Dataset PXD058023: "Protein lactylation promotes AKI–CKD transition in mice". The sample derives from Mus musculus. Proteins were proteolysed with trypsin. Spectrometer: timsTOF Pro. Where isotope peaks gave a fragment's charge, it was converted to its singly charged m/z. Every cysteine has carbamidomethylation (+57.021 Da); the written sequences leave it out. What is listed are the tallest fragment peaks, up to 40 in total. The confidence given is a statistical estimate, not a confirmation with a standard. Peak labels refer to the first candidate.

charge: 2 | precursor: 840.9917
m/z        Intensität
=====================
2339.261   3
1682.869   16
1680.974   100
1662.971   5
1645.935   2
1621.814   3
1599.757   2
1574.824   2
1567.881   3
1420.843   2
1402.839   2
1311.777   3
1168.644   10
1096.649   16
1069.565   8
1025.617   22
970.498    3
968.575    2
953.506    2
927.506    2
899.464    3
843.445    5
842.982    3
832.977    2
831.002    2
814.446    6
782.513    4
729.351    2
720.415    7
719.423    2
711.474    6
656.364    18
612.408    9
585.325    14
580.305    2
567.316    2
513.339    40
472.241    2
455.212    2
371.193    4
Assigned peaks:
y5 513.339
y6 +V 612.408
y7 +V 711.474
y8 +A 782.513
y10 +WG 1025.617
y11 +A 1096.649
y13 2+ +EK(hib) 720.415
y14 +Q 1567.881
b3 +LQE 371.193
b4 +K(hib) 585.325
b5 +A 656.364
b7 +WG 899.464
b8 +A 970.498
b9 +V 1069.565
b10 +V 1168.644
b4-H2O 567.316
parent 1680.974
internal QEK(hib) 472.241
Peptide matches:
- LQEK(hib)AWGAVVPLVGK (strong, 90%)
Bonds covered: 9 of 14
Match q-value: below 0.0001
Protein's organism: Mus musculus
Measured neutral mass: 1679.969 Da